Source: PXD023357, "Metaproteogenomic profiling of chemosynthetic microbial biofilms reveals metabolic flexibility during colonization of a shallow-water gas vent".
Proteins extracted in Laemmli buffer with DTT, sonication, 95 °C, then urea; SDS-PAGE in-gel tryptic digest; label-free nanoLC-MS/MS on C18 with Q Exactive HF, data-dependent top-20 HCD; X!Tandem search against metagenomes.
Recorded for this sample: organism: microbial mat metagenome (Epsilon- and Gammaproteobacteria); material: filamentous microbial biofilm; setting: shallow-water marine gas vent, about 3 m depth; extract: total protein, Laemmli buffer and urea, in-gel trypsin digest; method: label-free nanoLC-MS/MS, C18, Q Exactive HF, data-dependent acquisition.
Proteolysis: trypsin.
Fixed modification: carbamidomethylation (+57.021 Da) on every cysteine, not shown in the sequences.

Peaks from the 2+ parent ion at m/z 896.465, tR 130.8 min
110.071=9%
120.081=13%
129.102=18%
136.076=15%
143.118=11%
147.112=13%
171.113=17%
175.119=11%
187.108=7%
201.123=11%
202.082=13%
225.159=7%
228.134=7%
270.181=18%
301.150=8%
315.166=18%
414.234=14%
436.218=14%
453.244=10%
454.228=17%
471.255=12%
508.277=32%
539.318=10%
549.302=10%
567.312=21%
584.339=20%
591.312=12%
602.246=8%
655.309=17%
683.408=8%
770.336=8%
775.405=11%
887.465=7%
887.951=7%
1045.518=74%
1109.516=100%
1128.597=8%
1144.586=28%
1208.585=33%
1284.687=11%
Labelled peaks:
| m/z | ion |
|---|---|
| 129.102 | y(1)-H2O+ |
| 136.076 | imm(Y) |
| 143.118 | a(2)+ |
| 147.112 | y(1)+ |
| 171.113 | b(2)+ |
| 187.108 | int. VS |
| 202.082 | int. SN |
| 228.134 | int. NI |
| 270.181 | b(3)+ |
| 301.150 | int. VSN |
| 315.166 | int. SNI |
| 414.234 | int. IVSN |
| 453.244 | b(5)-H2O+ |
| 454.228 | b(5)-NH3+ |
| 471.255 | b(5)+ |
| 508.277 | y(4)+ |
| 567.312 | b(6)-NH3+ |
| 584.339 | b(6)+ |
| 591.312 | y(5)-CH4SO+ |
| 602.246 | int. PEIDM(ox) |
| 655.309 | y(5)+ |
| 683.408 | b(7)+ |
| 770.336 | y(6)+ |
| 887.951 | precursor-NH3++ |
| 1045.518 | y(9)-CH4SO+ |
| 1109.516 | y(9)+ |
| 1144.586 | y(10)-CH4SO+ |
| 1208.585 | y(10)+ |
ID: GIVSNIVPEIDM(ox)PYTK
P(correct): 0.99
Runners-up: -
Calculated monoisotopic mass: 1790.9124 Da
Intensity explained: 82%
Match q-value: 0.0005